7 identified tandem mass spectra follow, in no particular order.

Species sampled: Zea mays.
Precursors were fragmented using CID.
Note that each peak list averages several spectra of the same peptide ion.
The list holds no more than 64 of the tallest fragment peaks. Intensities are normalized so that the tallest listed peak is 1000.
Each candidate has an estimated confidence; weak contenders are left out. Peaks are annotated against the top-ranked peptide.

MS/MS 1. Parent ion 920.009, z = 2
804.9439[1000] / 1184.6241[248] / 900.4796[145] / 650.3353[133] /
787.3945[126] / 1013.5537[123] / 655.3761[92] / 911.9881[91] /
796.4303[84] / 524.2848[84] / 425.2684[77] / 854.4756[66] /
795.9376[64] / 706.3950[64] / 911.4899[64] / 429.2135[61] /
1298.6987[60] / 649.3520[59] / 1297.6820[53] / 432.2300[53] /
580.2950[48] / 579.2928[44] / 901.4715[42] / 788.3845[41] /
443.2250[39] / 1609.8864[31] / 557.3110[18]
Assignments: y3 at 432.2300, y4 at 579.2928, y5 at 650.3353, y6 at 787.3945, y7 at 900.4796, y8 at 1013.5537, y10 at 1184.6241, y11 at 1297.6820, y11++ at 649.3520, y14++ at 804.9439, y15++ at 854.4756, b4 at 429.2135, b6 at 655.3761, y14-H2O++ at 795.9376, y14-NH3++ at 796.4303, b5-H2O at 524.2848, precursor-NH3++ at 911.4899, internal PTIL at 425.2684, y6 isotope at 788.3845, y7 isotope at 901.4715, precursor-NH3++ isotope at 911.9881, y11 isotope at 1298.6987
Likeliest peptide: MVPTILGNLLHAFAWR
Assignment confidence: high

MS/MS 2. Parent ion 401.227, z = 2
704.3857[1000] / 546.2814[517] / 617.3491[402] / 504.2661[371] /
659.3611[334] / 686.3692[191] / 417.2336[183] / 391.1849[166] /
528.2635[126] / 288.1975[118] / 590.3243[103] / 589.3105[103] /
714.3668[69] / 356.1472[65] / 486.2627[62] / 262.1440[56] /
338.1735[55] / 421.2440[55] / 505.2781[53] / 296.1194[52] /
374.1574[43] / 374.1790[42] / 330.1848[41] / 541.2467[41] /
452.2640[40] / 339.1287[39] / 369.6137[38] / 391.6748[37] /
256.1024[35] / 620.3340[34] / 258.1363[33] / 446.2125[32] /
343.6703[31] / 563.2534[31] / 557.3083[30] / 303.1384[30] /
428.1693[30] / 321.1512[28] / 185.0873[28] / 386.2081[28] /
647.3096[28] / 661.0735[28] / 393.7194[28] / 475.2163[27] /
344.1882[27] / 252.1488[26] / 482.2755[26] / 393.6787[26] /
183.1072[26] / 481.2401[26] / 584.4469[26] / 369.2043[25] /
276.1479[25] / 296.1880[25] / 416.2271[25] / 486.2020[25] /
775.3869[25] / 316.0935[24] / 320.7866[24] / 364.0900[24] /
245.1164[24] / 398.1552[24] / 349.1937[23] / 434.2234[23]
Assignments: y2 at 262.1440, y3 at 391.1849, y4 at 504.2661, y5 at 617.3491, y6 at 704.3857, b2 at 185.0873, y2-NH3 at 245.1164, y3-NH3 at 374.1574, y4-H2O at 486.2627, y6-H2O at 686.3692, y4 isotope at 505.2781
Likeliest peptide: PSLIESR
Assignment confidence: high

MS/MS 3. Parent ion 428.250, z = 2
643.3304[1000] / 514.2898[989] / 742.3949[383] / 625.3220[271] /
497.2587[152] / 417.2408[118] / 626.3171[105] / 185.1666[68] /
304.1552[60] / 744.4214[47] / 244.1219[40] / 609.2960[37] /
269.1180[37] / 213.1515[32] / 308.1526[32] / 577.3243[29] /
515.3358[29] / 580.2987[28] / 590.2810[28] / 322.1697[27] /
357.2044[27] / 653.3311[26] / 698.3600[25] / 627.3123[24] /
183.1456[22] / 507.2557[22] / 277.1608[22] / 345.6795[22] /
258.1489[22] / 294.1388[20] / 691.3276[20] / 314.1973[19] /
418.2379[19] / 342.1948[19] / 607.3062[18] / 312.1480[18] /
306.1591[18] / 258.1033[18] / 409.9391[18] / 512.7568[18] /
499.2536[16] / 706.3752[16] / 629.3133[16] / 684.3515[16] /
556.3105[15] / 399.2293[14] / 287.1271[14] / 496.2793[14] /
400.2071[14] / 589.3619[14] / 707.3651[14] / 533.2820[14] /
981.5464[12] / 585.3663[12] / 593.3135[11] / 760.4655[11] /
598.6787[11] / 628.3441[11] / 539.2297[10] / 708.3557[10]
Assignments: y2 at 304.1552, y3 at 417.2408, y4 at 514.2898, y5 at 643.3304, y5++ at 322.1697, y6 at 742.3949, b2 at 213.1515, b3 at 342.1948, y2-NH3 at 287.1271, y3-H2O at 399.2293, y3-NH3 at 400.2071, y4-H2O at 496.2793, y4-NH3 at 497.2587, y5-H2O at 625.3220, y5-NH3 at 626.3171, a2 at 185.1666, a3 at 314.1973, y3 isotope at 418.2379, y5-NH3 isotope at 627.3123
Likeliest peptide: LVEPLER
Assignment confidence: high

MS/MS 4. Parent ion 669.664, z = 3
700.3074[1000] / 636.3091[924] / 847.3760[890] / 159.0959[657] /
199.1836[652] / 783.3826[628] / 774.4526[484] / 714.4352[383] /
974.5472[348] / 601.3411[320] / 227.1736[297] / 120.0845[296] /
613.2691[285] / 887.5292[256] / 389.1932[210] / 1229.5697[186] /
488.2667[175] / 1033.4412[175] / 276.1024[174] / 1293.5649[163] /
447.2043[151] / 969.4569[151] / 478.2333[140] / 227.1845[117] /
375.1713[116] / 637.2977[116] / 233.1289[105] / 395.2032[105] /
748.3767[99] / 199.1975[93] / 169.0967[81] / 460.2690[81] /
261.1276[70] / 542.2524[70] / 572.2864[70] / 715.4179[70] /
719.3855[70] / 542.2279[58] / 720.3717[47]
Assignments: y3 at 395.2032, y4 at 542.2279, y5 at 613.2691, y6 at 700.3074, y7 at 847.3760, y8 at 1033.4412, y10 at 1293.5649, b2 at 227.1736, b6 at 601.3411, b7 at 714.4352, b9 at 974.5472, y4-CH4SO at 478.2333, y6-CH4SO at 636.3091, y7-CH4SO at 783.3826, y8-CH4SO at 969.4569, y10-CH4SO at 1229.5697, a2 at 199.1836, internal M(ox)L-CO at 233.1289, internal M(ox)L at 261.1276, internal GAM(ox) at 276.1024, internal VGAM(ox) at 375.1713, internal GAM(ox)L at 389.1932, internal PYW at 447.2043
Likeliest peptide: LIVGAM(ox)LPYWFSAM(ox)TM(ox)K
Assignment confidence: high

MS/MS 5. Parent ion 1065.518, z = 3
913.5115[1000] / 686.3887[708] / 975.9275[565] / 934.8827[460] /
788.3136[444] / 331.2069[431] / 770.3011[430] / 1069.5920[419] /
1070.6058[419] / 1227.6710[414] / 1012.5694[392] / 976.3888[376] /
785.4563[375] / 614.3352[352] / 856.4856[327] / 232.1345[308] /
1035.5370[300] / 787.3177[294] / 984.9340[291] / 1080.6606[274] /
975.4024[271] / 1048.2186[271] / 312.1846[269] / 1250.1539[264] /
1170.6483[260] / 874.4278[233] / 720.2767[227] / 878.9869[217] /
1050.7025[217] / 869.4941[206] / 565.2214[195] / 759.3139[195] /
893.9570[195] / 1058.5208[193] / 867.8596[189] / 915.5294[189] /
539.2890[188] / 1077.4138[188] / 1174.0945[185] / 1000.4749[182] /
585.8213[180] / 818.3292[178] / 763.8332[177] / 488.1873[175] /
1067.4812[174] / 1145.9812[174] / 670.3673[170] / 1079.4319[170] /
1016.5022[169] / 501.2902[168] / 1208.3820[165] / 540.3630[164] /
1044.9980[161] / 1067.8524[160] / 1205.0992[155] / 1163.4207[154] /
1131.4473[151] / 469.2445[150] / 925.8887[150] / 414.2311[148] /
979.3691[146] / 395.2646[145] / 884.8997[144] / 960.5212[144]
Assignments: y2 at 232.1345, y3 at 331.2069, y7 at 686.3887, y8 at 785.4563, y9 at 856.4856, y10 at 913.5115, y11 at 1012.5694, y12 at 1069.5920, y13 at 1170.6483, y13++ at 585.8213, y14 at 1227.6710, y14++ at 614.3352, b7 at 787.3177, y19-H2O++ at 869.4941, b7-NH3 at 770.3011, a7 at 759.3139, y12 isotope at 1070.6058
Likeliest peptide: NENNDSIGMTAEYLSQTVGTGVGAVGVQAVGR
Assignment confidence: fairly high

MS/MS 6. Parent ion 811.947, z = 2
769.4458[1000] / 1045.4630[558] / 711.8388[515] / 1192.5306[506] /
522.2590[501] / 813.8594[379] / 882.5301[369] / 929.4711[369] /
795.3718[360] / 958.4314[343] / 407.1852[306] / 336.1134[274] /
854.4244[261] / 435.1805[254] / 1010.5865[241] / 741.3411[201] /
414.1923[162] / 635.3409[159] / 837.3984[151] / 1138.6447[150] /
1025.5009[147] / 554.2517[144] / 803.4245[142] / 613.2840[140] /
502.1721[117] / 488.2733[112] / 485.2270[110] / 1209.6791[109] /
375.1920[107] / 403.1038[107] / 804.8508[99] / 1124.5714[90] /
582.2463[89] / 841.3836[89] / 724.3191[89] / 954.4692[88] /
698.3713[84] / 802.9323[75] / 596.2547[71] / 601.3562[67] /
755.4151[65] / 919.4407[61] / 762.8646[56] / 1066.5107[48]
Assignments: y3 at 375.1920, y4 at 488.2733, y5 at 601.3562, y7 at 769.4458, y8 at 882.5301, y9 at 1010.5865, y10 at 1138.6447, y11 at 1209.6791, y13++ at 698.3713, b4 at 414.1923, b5 at 485.2270, b6 at 613.2840, b7 at 741.3411, b8 at 854.4244, b6-NH3 at 596.2547, b7-NH3 at 724.3191, b8-NH3 at 837.3984, precursor-H2O++ at 802.9323, precursor-NH3++ at 803.4245
Likeliest peptide: NLGEAQQLPALLAER
Assignment confidence: high

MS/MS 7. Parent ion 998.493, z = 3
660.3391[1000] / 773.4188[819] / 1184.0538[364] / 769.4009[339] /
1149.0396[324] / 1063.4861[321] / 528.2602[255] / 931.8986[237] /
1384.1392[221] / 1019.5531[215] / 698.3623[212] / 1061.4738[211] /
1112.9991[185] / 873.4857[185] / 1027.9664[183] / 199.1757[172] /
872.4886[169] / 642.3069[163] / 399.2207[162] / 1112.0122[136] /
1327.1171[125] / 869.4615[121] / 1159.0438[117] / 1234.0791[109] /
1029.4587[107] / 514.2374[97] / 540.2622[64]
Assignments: y8 at 660.3391, y9 at 773.4188, y10 at 872.4886, y11 at 1019.5531, y20++ at 1027.9664, y21++ at 1063.4861, y24++ at 1184.0538, y28++ at 1384.1392, b4 at 399.2207, b5 at 528.2602, b7 at 698.3623, b8 at 769.4009, b20++ at 1061.4738, a2 at 199.1757, y10 isotope at 873.4857
Likeliest peptide: LIDGEVAAVADGGHYDYDLFVIGAGSGGVR
Assignment confidence: fairly high